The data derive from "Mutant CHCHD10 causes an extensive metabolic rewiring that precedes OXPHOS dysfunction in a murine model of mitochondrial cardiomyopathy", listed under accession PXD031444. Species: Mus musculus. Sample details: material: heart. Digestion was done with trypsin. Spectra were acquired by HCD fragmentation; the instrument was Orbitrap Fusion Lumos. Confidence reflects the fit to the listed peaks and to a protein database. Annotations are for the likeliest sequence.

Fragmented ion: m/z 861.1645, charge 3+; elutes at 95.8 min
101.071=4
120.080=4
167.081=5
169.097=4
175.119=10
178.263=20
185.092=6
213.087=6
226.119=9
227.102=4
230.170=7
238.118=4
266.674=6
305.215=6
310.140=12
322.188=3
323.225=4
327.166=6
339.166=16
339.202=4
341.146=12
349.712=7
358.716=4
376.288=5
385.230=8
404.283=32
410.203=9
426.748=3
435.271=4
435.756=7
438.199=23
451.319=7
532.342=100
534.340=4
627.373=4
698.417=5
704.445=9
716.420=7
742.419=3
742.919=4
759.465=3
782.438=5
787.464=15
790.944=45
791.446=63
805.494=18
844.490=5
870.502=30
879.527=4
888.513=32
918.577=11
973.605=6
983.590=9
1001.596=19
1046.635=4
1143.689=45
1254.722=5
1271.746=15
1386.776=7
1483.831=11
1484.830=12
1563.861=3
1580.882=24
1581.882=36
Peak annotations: 101.071: immonium Q, 120.080: immonium F, 167.081: internal PS-18, 175.119: y1, 185.092: internal PS, 213.087: internal PD, 226.119: internal QP, 305.215: tag ion, 310.140: internal PPD, 322.188: y2, 339.202: internal PQI, 341.146: internal PDQ, 376.288: a1, 404.283: b1, 435.271: y3, 438.199: internal PPDQ, 532.342: b2, 534.340: y4, 627.373: y11-18^2+, 698.417: b4-18, 704.445: y6, 716.420: b4, 742.419: y13^2+, 742.919: y13^2+ iso1, 759.465: a5, 782.438: y14-17^2+, 787.464: b5, 790.944: y14^2+, 791.446: y14^2+ iso1, 805.494: y7, 870.502: b6-18, 888.513: b6, 918.577: y8, 973.605: a7, 983.590: b7-18, 1001.596: b7, 1046.635: y9, 1143.689: y10, 1254.722: y11-17, 1271.746: y11, 1386.776: y12, 1483.831: y13, 1484.830: y13 iso1, 1563.861: y14-17, 1580.882: y14, 1581.882: y14 iso1
Peptide candidates:
#1 [TMTpro]-VQPSATLPPDQPQITGLVLFR (0.99)
Mods: a TMTpro tag on the N-terminus; Theoretical neutral mass: 2580.4600 Da; Mass error: +4.5 ppm; Share of listed intensity explained: 85%; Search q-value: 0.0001; Measured neutral mass: 2580.472 Da; Residues whose order the peaks leave open: P3-S4, G16-L17